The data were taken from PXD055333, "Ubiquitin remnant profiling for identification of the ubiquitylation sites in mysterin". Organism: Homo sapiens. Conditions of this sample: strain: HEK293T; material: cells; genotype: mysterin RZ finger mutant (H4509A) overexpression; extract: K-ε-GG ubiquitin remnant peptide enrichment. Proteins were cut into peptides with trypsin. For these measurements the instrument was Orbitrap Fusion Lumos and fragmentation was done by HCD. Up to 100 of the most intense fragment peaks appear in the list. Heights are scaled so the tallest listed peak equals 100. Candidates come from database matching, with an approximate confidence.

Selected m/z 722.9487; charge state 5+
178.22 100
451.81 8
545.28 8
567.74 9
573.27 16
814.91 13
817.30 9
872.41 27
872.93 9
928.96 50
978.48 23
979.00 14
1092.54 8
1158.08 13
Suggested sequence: unknown
Observed mass: 3609.707 Da